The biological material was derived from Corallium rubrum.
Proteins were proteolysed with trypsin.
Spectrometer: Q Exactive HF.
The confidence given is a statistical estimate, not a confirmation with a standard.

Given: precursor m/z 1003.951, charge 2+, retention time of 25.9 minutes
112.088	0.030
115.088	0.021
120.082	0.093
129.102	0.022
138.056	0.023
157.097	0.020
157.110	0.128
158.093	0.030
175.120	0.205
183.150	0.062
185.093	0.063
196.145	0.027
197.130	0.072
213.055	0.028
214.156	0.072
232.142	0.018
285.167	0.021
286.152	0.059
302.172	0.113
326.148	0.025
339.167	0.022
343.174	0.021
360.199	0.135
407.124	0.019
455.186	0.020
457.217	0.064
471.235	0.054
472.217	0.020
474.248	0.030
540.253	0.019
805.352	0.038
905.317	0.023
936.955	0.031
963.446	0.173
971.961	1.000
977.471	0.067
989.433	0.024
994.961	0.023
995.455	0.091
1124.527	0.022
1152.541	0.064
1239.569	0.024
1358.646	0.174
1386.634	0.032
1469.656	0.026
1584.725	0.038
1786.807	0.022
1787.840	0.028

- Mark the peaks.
  175.120	y1 +R
232.142	y2 +G
360.199	y3 +Q
474.248	y4 +N
285.167	b2 +RQ
805.352	b6
1152.541	b9 +SIF
1239.569	b10 +S
1386.634	b11 +F
157.110	y1-H2O
158.093	y1-NH3
343.174	y3-NH3
457.217	y4-NH3
1786.807	y15-CH4SO
1358.646	a11
971.961	p-CH4SO^2+
994.961	p-H2O^2+
995.455	p-NH3^2+
112.088	immonium R-NH3
120.082	immonium F

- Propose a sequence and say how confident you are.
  {"RQC(cam)SC(cam)ISIFSFM(ox)NQGR": 0.99}

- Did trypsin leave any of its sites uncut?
  After R1; 1 in total.

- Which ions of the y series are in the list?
  y1, y2, y3 and y4.

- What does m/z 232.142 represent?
  The peak at m/z 232.142 comes from y2, that is, the last 2 residues (GR), charge 1+.

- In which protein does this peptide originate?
  Scleritin (I1VRM5), residues 89 to 104.